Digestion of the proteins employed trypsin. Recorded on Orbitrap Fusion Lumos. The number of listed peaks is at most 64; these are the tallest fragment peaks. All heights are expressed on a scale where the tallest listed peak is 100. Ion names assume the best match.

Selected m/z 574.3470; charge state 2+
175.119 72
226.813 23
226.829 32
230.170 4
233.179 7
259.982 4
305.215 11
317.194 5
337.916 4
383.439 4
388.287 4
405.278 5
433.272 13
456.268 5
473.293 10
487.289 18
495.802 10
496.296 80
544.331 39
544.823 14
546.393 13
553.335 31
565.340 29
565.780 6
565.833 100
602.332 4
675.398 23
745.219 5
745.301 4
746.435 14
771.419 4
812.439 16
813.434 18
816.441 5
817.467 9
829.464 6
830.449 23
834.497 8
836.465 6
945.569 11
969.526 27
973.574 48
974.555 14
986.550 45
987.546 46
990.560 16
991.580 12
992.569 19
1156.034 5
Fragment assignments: 175.119 -> y1, 305.215 -> tag ion, 405.278 -> a1, 433.272 -> b1, 456.268 -> y4-NH3, 473.293 -> y4, 487.289 -> b6++, 565.340 -> precursor-H2O++, 565.833 -> precursor-NH3++, 602.332 -> y5, 675.398 -> b3, 746.435 -> b4, 817.467 -> b5, 973.574 -> b6
Call: [TMTpro]-QIEAARR [highly likely, 95%]
Elemental formula: C42[13C]7H87N15[15N]2O14 | Bonds covered: 6 of 6 | Residues whose order the peaks leave open: none